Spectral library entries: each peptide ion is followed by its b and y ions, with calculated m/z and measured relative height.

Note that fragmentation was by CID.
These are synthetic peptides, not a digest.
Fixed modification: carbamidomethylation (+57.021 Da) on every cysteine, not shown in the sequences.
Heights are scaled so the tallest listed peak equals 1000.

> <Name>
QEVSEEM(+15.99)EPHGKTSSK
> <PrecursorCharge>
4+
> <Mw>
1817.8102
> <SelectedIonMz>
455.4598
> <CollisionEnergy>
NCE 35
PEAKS
147.113   6 <y1>
184.111   2 <y5+++>
203.118   6 <y6+++>
211.616   10 <y4++>
234.145   5 <y2>
258.108   37 <b2>
275.663   4 <y5++>
281.156   12 <y8+++>
304.174   10 <y6++>
321.177   4 <y3>
324.170   6 <y9+++>
357.177   58 <b3>
372.704   43 <y7++>
373.182   267 <y10+++>
416.196   482 <y11+++>
421.230   293 <y8++>
422.225   162 <y4>
444.209   143 <b4>
459.210   2 <y12+++>
485.751   333 <y9++>
488.221   647 <y13+++>
500.221   59 <b13+++>
521.244   366 <y14+++>
529.232   13 <b14+++>
550.320   49 <y5>
559.269   1000 <y10++>
564.258   28 <y15+++>
573.251   129 <b5>
606.745   8 <b10++>
607.341   23 <y6>
623.790   431 <y11++>
635.256   11 <b11++>
702.294   33 <b6>
731.828   134 <y13++>
744.400   1 <y7>
749.828   1 <b13++>
781.362   2 <y14++>
841.453   4 <y8>
849.329   5 <b7>
$$$$

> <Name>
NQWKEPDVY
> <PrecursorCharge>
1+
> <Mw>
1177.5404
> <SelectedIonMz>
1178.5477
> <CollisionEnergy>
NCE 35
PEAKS
396.177   1 <y3>
429.188   173 <b3>
493.229   26 <y4>
557.283   92 <b4>
622.272   19 <y5>
686.326   1000 <b5>
750.367   175 <y6>
783.378   13 <b6>
898.405   166 <b7>
936.446   162 <y7>
997.474   604 <b8>
1064.505   13 <y8>
$$$$

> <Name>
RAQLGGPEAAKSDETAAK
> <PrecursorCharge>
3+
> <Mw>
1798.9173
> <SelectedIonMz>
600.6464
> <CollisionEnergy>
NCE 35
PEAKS
218.150   68 <y2>
228.146   17 <b2>
235.148   3 <b4++>
260.142   1 <y5++>
263.658   9 <b5++>
289.187   32 <y3>
292.169   10 <b6++>
340.696   43 <b7++>
356.204   70 <b3>
361.172   7 <y7++>
390.235   152 <y4>
405.217   99 <b8++>
425.219   148 <y8++>
440.735   161 <b9++>
460.738   83 <y9++>
469.288   132 <b4>
476.254   22 <b10++>
496.256   246 <y10++>
519.277   191 <y5>
526.310   153 <b5>
540.301   34 <b11++>
583.331   475 <b6>
609.304   47 <y12++>
634.304   141 <y6>
637.815   41 <y13++>
641.331   341 <b13++>
666.326   22 <y14++>
680.384   16 <b7>
705.852   179 <b14++>
721.336   1000 <y7>
756.376   105 <b15++>
786.897   10 <y16++>
791.895   59 <b16++>
809.426   577 <b8>
822.415   60 <y17++>
827.413   200 <b17++>
849.431   329 <y8>
880.464   347 <b9>
920.468   199 <y9>
951.501   700 <b10>
991.505   93 <y10>
1079.596   29 <b11>
1120.548   15 <y11>
1166.628   5 <b12>
1217.601   3 <y12>
1274.622   1 <y13>
1281.655   4 <b13>
1331.644   3 <y14>
1410.697   3 <b14>
1444.728   1 <y15>
1511.745   1 <b15>
$$$$

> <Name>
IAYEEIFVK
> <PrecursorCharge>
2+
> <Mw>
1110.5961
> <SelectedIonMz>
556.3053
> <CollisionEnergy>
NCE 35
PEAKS
185.128   154 <b2>
246.181   26 <y2>
348.192   42 <b3>
393.250   81 <y3>
464.245   347 <y7++>
477.234   43 <b4>
499.763   8 <y8++>
506.334   61 <y4>
606.277   38 <b5>
635.376   125 <y5>
719.361   51 <b6>
764.419   204 <y6>
866.429   33 <b7>
927.482   1000 <y7>
965.498   75 <b8>
998.519   153 <y8>
$$$$

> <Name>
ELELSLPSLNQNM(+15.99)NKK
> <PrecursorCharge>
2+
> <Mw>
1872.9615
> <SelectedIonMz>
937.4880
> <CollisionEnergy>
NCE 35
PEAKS
275.208   1 <y2>
372.177   19 <b3>
389.251   6 <y3>
485.261   13 <b4>
503.261   1 <y8++>
536.286   61 <y4>
572.293   40 <b5>
595.303   59 <y10++>
650.329   24 <y5>
651.845   33 <y11++>
685.377   35 <b6>
695.361   51 <y12++>
751.903   93 <y13++>
778.388   24 <y6>
782.429   7 <b7>
816.425   44 <y14++>
864.435   7 <b15++>
869.461   9 <b8>
872.967   63 <y15++>
892.431   84 <y7>
982.546   5 <b9>
1005.515   26 <y8>
1092.547   42 <y9>
1189.599   1000 <y10>
1224.647   5 <b11>
1302.683   85 <y11>
1338.690   3 <b12>
1389.715   78 <y12>
1485.725   4 <b13>
1502.800   9 <y13>
1599.768   4 <b14>
1631.842   3 <y14>
1727.863   4 <b15>
1744.926   1 <y15>
$$$$

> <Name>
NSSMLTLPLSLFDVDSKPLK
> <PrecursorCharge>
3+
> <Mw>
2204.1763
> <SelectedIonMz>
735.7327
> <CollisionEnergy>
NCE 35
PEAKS
243.176   55 <y4++>
260.197   7 <y2>
286.692   4 <y5++>
289.114   18 <b3>
344.205   3 <y6++>
357.250   28 <y3>
420.155   27 <b4>
451.253   13 <y8++>
485.345   9 <y4>
533.239   74 <b5>
572.377   17 <y5>
581.329   32 <y10++>
634.286   63 <b6>
681.387   65 <y12++>
687.404   49 <y6>
747.371   13 <b7>
786.456   312 <y14++>
786.472   312 <y7>
836.980   920 <y15++>
844.423   38 <b8>
893.522   944 <y16++>
901.499   21 <y8>
957.507   18 <b9>
959.042   815 <y17++>
973.501   35 <b18++>
1002.558   1000 <y18++>
1030.043   26 <b19++>
1044.539   12 <b10>
1048.567   17 <y9>
1157.623   30 <b11>
1161.651   4 <y10>
1248.683   8 <y11>
1304.692   1 <b12>
1419.719   3 <b13>
1458.820   1 <y13>
$$$$

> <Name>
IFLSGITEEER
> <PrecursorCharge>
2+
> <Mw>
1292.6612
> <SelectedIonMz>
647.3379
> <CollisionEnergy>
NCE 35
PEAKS
261.160   464 <b2>
304.162   143 <y2>
332.151   10 <y5++>
374.244   328 <b3>
417.204   136 <y7++>
433.204   161 <y3>
461.276   300 <b4>
517.262   385 <y9++>
518.297   305 <b5>
562.247   446 <y4>
590.796   273 <y10++>
631.381   500 <b6>
663.294   791 <y5>
732.429   237 <b7>
776.378   272 <y6>
833.400   845 <y7>
861.472   54 <b8>
920.432   786 <y8>
990.514   92 <b9>
1033.516   1000 <y9>
1119.557   102 <b10>
1180.584   90 <y10>
$$$$

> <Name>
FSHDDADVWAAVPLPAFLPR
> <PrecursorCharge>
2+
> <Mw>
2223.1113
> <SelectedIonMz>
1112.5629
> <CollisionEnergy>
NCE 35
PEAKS
372.167   2 <b3>
385.256   15 <y3>
487.194   15 <b4>
532.324   13 <y4>
572.738   4 <b10++>
576.350   1 <y11++>
602.221   18 <b5>
603.361   9 <y5>
669.390   4 <y12++>
673.258   30 <b6>
700.414   138 <y6>
706.318   3 <b13++>
776.438   3 <y14++>
788.285   63 <b7>
811.386   12 <b15++>
813.498   21 <y7>
846.904   6 <b16++>
869.470   40 <y16++>
887.353   226 <b8>
910.551   1000 <y8>
920.439   8 <b17++>
976.981   26 <b18++>
995.513   96 <y18++>
1009.619   233 <y9>
1025.507   9 <b19++>
1039.029   20 <y19++>
1073.432   175 <b9>
1080.656   277 <y10>
1144.469   145 <b10>
1151.693   223 <y11>
1215.506   236 <b11>
1314.575   815 <b12>
1337.773   282 <y12>
1411.628   10 <b13>
1436.841   97 <y13>
1524.712   99 <b14>
1551.868   51 <y14>
1621.765   5 <b15>
1622.905   26 <y15>
1692.802   14 <b16>
1737.932   23 <y16>
1839.870   15 <b17>
1852.959   15 <y17>
1952.954   24 <b18>
$$$$

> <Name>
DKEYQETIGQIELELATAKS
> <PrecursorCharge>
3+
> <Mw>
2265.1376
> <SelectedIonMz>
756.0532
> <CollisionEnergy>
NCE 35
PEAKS
234.145   16 <y2>
239.137   1 <y5++>
244.129   9 <b2>
305.182   14 <y3>
360.200   10 <y7++>
373.172   13 <b3>
397.172   8 <b6++>
406.230   73 <y4>
416.742   6 <y8++>
447.696   16 <b7++>
477.267   47 <y5>
481.264   13 <y9++>
504.238   76 <b8++>
532.748   20 <b9++>
536.235   19 <b4>
590.351   39 <y6>
596.778   73 <b10++>
601.835   13 <y11++>
630.346   19 <y12++>
653.320   390 <b11++>
664.294   35 <b5>
686.888   11 <y13++>
717.841   205 <b12++>
719.393   66 <y7>
737.412   905 <y14++>
774.383   138 <b13++>
793.336   39 <b6>
801.933   15 <y15++>
832.477   50 <y8>
838.904   174 <b14++>
865.962   28 <y16++>
894.384   55 <b7>
895.446   197 <b15++>
930.965   386 <b16++>
947.494   20 <y17++>
961.520   86 <y9>
981.489   223 <b17++>
1017.007   1000 <b18++>
1064.490   20 <b9>
1074.604   18 <y10>
1081.055   284 <b19++>
1192.548   43 <b10>
1202.663   6 <y11>
1259.684   17 <y12>
1305.632   21 <b11>
1372.768   1 <y13>
1434.675   3 <b12>
1473.816   1 <y14>
1547.759   1 <b13>
1676.801   2 <b14>
1789.885   1 <b15>
$$$$

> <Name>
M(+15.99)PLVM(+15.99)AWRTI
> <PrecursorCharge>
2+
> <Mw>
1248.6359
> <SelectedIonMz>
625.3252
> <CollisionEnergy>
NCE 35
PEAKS
233.150   119 <y2>
245.095   273 <b2>
358.180   387 <b3>
389.251   751 <y3>
397.205   70 <y6++>
446.739   24 <y7++>
457.248   413 <b4>
503.281   186 <y8++>
509.254   750 <b8++>
551.807   188 <y9++>
559.778   754 <b9++>
575.330   416 <y4>
604.283   219 <b5>
646.367   429 <y5>
675.320   155 <b6>
793.403   1000 <y6>
861.400   228 <b7>
892.471   783 <y7>
1005.555   257 <y8>
1017.501   138 <b8>
1102.608   58 <y9>
1118.549   16 <b9>
$$$$

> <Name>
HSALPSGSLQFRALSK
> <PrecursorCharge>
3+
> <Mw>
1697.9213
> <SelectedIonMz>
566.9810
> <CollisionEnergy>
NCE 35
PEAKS
205.113   3 <b4++>
225.098   106 <b2>
234.145   62 <y2>
296.135   30 <b3>
297.156   3 <b6++>
325.666   5 <b7++>
347.229   12 <y3>
361.221   20 <y6++>
369.182   15 <b8++>
409.219   117 <b4>
418.266   20 <y4>
425.251   19 <y7++>
481.793   34 <y8++>
489.754   7 <b10++>
506.272   9 <b5>
525.309   21 <y9++>
553.819   33 <y10++>
563.288   4 <b11++>
574.367   20 <y5>
593.304   16 <b6>
597.336   17 <y11++>
641.339   22 <b12++>
645.862   585 <y12++>
650.326   18 <b7>
676.857   65 <b13++>
702.404   196 <y13++>
721.436   94 <y6>
733.399   106 <b14++>
737.358   62 <b8>
737.922   460 <y14++>
776.915   195 <b15++>
781.438   1000 <y15++>
849.494   74 <y7>
850.442   28 <b9>
962.578   17 <y8>
978.500   13 <b10>
1049.610   5 <y9>
1106.632   5 <y10>
1193.664   6 <y11>
1290.716   16 <y12>
$$$$

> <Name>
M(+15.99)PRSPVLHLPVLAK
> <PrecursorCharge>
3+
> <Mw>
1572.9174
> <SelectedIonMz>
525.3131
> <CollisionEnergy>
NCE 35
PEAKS
147.113   1 <y1>
166.121   7 <y3++>
201.102   28 <b3++>
218.150   63 <y2>
245.095   18 <b2>
264.181   8 <y5++>
293.144   38 <b5++>
331.234   115 <y3>
342.679   59 <b6++>
389.253   353 <y7++>
399.221   120 <b7++>
401.197   22 <b3>
430.302   77 <y4>
445.795   201 <y8++>
467.750   1000 <b8++>
488.229   63 <b4>
527.355   12 <y5>
543.855   25 <y10++>
572.818   31 <b10++>
585.281   14 <b5>
587.371   22 <y11++>
622.353   237 <b11++>
640.439   556 <y6>
665.422   215 <y12++>
678.895   335 <b12++>
684.350   386 <b6>
713.948   33 <y13++>
714.413   398 <b13++>
777.498   288 <y7>
797.434   658 <b7>
890.582   55 <y8>
934.493   43 <b8>
989.651   1 <y9>
1047.577   75 <b9>
1173.735   1 <y11>
$$$$